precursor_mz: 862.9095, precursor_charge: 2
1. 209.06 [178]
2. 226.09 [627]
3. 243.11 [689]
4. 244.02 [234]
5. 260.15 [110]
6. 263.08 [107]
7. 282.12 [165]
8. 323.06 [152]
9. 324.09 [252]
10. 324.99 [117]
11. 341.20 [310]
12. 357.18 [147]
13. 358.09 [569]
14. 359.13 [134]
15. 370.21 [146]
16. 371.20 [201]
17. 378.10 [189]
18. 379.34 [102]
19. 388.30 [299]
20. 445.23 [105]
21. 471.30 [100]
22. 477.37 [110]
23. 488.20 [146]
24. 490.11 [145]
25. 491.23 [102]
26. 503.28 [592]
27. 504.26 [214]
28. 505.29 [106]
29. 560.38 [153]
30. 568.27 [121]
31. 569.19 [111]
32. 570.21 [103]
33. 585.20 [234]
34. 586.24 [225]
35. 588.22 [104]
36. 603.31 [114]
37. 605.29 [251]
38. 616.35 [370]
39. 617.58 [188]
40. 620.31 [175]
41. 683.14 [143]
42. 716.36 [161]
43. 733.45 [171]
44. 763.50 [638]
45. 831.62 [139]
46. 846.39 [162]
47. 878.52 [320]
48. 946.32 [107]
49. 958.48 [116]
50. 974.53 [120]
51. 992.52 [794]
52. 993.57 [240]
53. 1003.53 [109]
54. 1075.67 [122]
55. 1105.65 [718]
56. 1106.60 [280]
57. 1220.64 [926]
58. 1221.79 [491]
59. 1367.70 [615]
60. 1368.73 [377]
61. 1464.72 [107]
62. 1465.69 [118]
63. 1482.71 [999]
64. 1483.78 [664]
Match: NQDFDLNDFLDQIK (high)
Modified residues: none | Calculated mass: 1723.8053 Da | Explained intensity: 72% | Backbone bonds with an ion: 11 of 13 | Residues the ladder does not order: N1-Q2, I13-K14
Peak assignments: 260.15 (y2), 388.30 (y3), 503.28 (y4), 616.35 (y5), 763.50 (y6), 878.52 (y7), 992.52 (y8), 1105.65 (y9), 1220.64 (y10), 1367.70 (y11), 1482.71 (y12), 243.11 (b2), 358.09 (b3), 620.31 (b5), 370.21 (y3-H2O), 371.20 (y3-NH3), 974.53 (y8-H2O), 1464.72 (y12-H2O), 226.09 (b2-NH3), 341.20 (b3-NH3), 488.20 (b4-NH3), 603.31 (b5-NH3), 716.36 (b6-NH3), 1465.69 (b12 or y12-NH3), 359.13 (b3 M+1), 504.26 (y4 M+1), 993.57 (y8 M+1), 1106.60 (y9 M+1), 1221.79 (y10 M+1), 1368.73 (y11 M+1), 1483.78 (y12 M+1)

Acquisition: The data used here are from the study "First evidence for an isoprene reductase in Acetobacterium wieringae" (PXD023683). The sample: organism: enrichment culture (Acetobacterium wieringae and Comamonas sp.); material: cells; medium: H2/bicarbonate minimal medium; treatment: no isoprene; time: 10 days. Digestion was done with trypsin. Peptides were fragmented with HCD and the spectra were recorded on Orbitrap Fusion Lumos. Fragment masses are of low resolution, good to about 0.5 m/z.